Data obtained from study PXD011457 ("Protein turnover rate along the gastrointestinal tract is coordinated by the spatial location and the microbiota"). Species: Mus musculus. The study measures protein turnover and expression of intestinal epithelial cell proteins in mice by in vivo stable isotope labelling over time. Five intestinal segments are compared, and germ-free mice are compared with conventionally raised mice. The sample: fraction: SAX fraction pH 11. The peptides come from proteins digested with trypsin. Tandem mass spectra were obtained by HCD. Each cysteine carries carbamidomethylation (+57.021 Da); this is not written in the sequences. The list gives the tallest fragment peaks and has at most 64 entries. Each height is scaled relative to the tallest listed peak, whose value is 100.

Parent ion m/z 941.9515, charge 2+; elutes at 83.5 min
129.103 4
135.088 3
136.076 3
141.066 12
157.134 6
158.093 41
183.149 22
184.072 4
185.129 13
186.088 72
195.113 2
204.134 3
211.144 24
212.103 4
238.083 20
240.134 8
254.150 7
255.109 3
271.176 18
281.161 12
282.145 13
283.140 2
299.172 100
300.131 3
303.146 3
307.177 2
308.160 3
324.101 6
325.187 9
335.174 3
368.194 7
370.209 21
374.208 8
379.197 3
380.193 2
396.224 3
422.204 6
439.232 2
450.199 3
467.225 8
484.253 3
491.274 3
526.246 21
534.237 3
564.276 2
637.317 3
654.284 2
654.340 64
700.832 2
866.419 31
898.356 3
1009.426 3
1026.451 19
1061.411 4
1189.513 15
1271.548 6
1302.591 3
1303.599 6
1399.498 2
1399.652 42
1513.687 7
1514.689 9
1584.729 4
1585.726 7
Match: NALANPLYCPDYRMGK
Probability: 99%
Mods: only the fixed ones
Elemental formula: C82H127N23O24S2
Explained intensity: 81%
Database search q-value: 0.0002
Source protein: Cytochrome b-c1 complex subunit 2, mitochondrial (Uqcrc2, Q9DB77)
Position in protein: 184-199
Taxon: Mus musculus
Measured neutral mass: 1881.888 Da
Labelled peaks: y1-H2O = 129.10, imm Y = 136.08, int(AL-CO) = 157.13, a2 = 158.09, int(PL-CO) = 183.15, int(AL) = 185.13, b2 = 186.09, y2 = 204.13, int(PL) = 211.14, int(NP) = 212.10, a3 = 271.18, b3-H2O = 281.16, b3-NH3 = 282.15, int(ANP) = 283.14, b3 = 299.17, int(YC) = 324.10, int(NPL) = 325.19, y3 = 335.17, b4 = 370.21, int(PLY) = 374.21, int(LANP) = 396.22, b5-NH3 = 467.23, b5 = 484.25, y4 = 491.27, int(PLYC) = 534.24, b6-NH3 = 564.28, y5-NH3 = 637.32, y5 = 654.34, y7 = 866.42, y8-NH3 = 1009.43, y8 = 1026.45, y9 = 1189.51, y10 = 1302.59, y11 = 1399.65, y12 = 1513.69, y12 iso1 = 1514.69, y13 = 1584.73